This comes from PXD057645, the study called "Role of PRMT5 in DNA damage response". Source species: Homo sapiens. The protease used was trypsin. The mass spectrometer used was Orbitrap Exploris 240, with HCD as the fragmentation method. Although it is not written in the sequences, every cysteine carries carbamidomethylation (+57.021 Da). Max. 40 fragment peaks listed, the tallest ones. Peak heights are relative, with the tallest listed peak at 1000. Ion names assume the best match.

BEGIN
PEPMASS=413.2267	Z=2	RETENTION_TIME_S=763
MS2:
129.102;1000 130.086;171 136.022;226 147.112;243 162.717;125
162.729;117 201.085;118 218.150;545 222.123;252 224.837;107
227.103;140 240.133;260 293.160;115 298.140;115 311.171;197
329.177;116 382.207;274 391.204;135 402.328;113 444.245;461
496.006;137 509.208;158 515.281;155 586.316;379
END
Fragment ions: y1-H2O (129.102); y1-NH3 (130.086); y1 (147.112); int(EA) (201.085); y2 (218.150); b2-H2O (222.123); int(PE) (227.103); b2 (240.133); b3-H2O (293.160); int(APE) (298.140); b3 (311.171); y3-H2O (329.177); b4 (382.207); y4 (444.245); y5 (515.281); y6 (586.316)
Possible peptides:
* [Gln->pyro-Glu]-QKAAPEAK (prob. 99%)
Modified residues: cyclisation to pyroglutamate on the N-terminus; Theoretical neutral mass: 824.4392 Da; Mass error: -0.4 ppm; Share of listed intensity explained: 80%; Bond coverage: 5 of 7; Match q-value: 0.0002; Species: Homo sapiens; Observed mass: 824.439 Da